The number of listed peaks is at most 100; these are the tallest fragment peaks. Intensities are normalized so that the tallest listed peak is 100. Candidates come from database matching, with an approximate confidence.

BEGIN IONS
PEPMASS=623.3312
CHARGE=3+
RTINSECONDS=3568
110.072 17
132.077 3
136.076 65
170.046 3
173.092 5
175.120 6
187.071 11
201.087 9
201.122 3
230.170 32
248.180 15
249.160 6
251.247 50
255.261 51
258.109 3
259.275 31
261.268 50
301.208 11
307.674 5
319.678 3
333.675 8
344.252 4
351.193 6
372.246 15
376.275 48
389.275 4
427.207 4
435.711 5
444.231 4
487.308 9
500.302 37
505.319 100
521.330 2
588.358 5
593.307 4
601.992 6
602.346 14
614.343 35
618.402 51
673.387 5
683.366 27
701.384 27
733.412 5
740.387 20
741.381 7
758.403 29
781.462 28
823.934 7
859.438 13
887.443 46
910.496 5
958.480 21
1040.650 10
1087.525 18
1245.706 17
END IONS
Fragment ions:
376.275 → y1 +K[+229.1629]
505.319 → y2 +E
618.402 → y3 +I
781.462 → y4 +Y
910.496 → y5 +E
301.208 → b1 +[+229.1629]-A
372.246 → b2 +A
500.302 → b3 +Q
614.343 → b4 +N
701.384 → b5 +S
758.403 → b6 +G
887.443 → b7 +E
958.480 → b8 +A
1087.525 → b9 +E
487.308 → y2-H2O
683.366 → b5-H2O
740.387 → b6-H2O
741.381 → b6-NH3
344.252 → a2
673.387 → a5
173.092 → int. EA-CO
187.071 → int. GE
201.087 → int. EA
258.109 → int. GEA
136.076 → imm(Y)
230.170 → whole tag
Best hit: [+229.1629]-AAQNSGEAEYIEK[+229.1629]
Probability correct: 99%
Precursor mass error: -0.6 ppm; Intensity explained: 65%; Backbone bonds with an ion: 12 of 12; Organism: Mus musculus; Neutral mass: 1866.972 Da; Residues whose order the peaks leave open: none

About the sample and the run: Origin (species): Mus musculus. The sample: material: small intestinal organoids. Protease used: trypsin. Instrument used: Orbitrap Exploris 480.